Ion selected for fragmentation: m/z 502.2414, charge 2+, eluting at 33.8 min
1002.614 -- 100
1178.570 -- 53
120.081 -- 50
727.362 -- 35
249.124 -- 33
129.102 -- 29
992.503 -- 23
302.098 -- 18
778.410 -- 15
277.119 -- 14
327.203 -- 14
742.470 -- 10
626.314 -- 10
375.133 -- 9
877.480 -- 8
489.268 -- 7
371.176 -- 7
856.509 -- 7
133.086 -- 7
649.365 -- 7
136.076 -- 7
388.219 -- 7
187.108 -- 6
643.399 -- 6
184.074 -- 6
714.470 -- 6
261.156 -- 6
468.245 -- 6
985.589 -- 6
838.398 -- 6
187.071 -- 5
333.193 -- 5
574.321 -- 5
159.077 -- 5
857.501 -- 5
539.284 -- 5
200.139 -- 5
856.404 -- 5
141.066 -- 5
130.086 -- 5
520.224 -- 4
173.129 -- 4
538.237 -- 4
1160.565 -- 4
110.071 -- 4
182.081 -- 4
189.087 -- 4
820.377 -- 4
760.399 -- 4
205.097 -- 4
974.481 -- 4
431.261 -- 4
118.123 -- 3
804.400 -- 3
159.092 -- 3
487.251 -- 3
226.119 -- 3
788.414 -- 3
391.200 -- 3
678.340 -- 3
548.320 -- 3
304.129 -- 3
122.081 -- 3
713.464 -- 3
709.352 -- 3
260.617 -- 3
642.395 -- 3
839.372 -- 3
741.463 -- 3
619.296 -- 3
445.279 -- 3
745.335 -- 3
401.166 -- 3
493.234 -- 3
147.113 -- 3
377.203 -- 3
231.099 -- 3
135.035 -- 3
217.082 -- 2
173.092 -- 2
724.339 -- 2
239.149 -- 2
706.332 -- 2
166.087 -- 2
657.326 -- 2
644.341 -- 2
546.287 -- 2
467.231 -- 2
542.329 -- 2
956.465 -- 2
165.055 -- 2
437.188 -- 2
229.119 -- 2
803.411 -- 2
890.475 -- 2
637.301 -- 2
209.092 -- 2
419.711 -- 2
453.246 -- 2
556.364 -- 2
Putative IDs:
  FETSAKTGY [99%]
Theoretical neutral mass: 1002.4658 Da
Matched intensity: 25%
Backbone bonds with an ion: 6 of 8
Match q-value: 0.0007
Source protein: Ras-related protein Rab-20 (RAB20, Q9NX57)
Species: Homo sapiens
Observed mass: 1002.468 Da
Fragment ions:
ion	m/z
Imm-F	120.081
y7	727.362
a2	249.124
b2	277.119
y6	626.314
Imm-Y	136.076
internal TSAK	388.219
y4	468.245
y8-H2O	838.398
y5	539.284
y8	856.404
y1	182.081
y7-H2O	709.352
y8-NH3	839.372
p-H2O++	493.234

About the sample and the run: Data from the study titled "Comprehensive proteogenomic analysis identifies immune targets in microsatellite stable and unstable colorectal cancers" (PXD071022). The sample derives from Homo sapiens. Conditions of this sample: material: primary tumor tissue (sigmoid colon); clinical group: colon adenocarcinoma; extract: HLA class I peptides (W6/32 immunoprecipitation). The experiment did not involve protease digestion of the sample. The spectra were recorded on Orbitrap Ascend.